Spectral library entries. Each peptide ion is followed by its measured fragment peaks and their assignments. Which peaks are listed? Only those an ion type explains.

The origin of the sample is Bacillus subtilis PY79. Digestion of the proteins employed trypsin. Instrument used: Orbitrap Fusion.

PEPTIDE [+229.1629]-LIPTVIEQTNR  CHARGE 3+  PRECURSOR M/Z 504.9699
pic 101.071 / 1 Q immonium
pic 112.087 / 2 R-NH3 immonium
pic 175.119 / 11 y1
pic 212.103 / 3 int QT-H2O
pic 215.139 / 4 int IE-CO
pic 216.098 / 2 int TN
pic 230.114 / 1 int QT
pic 230.170 / 13 whole tag
pic 240.098 / 5 int EQ-H2O
pic 243.134 / 3 int IE
pic 250.633 / 1 y4-H2O^2+
pic 258.109 / 2 int EQ
pic 272.136 / 6 y2-NH3
pic 289.162 / 5 y2
pic 315.260 / 8 a1
pic 343.255 / 43 b1
pic 371.193 / 1 int IEQ
pic 373.183 / 4 y3-NH3
pic 390.210 / 13 y3
pic 428.344 / 11 a2
pic 456.339 / 100 b2
pic 500.259 / 5 y4-H2O
pic 501.243 / 10 y4-NH3
pic 518.269 / 31 y4
pic 553.392 / 3 b3
pic 626.445 / 8 a4
pic 629.302 / 11 y5-H2O
pic 636.430 / 44 b4-H2O
pic 647.312 / 58 y5
pic 654.440 / 54 b4
pic 725.514 / 15 a5
pic 735.500 / 9 b5-H2O
pic 742.387 / 1 y6-H2O
pic 743.371 / 4 y6-NH3
pic 753.509 / 27 b5
pic 760.397 / 42 y6
pic 859.466 / 9 y7
pic 866.595 / 2 b6
pic 960.513 / 3 y8
Chance of being right: 99%

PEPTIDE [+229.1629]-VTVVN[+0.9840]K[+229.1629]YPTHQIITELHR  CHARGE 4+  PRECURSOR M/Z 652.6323
pic 101.071 / 7 Q immonium
pic 110.071 / 77 H immonium
pic 136.076 / 18 Y immonium
pic 175.119 / 26 y1
pic 230.171 / 90 whole tag
pic 295.152 / 6 y2-NH3
pic 301.245 / 6 a1
pic 329.240 / 13 b1
pic 425.264 / 11 y3
pic 430.288 / 8 b2
pic 529.357 / 20 b3
pic 533.653 / 6 b10^3+
pic 554.308 / 6 y4
pic 628.427 / 11 b4
pic 638.329 / 6 y5-NH3
pic 655.357 / 41 y5
pic 685.407 / 13 b14^3+
pic 719.435 / 6 int K[+229.1629]YPT
pic 743.454 / 33 b5
pic 768.440 / 57 y6
pic 881.525 / 48 y7
pic 991.571 / 9 y8-H2O
pic 992.555 / 9 y8-NH3
pic 1009.584 / 25 y8
pic 1100.714 / 55 b6
pic 1263.778 / 69 b7
pic 1360.830 / 12 b8
pic 1433.886 / 24 a9
pic 1443.869 / 46 b9-H2O
pic 1461.879 / 100 b9
pic 1570.943 / 32 a10
pic 1580.928 / 5 b10-H2O
pic 1598.941 / 26 b10
pic 1726.984 / 49 b11
Chance of being right: 99%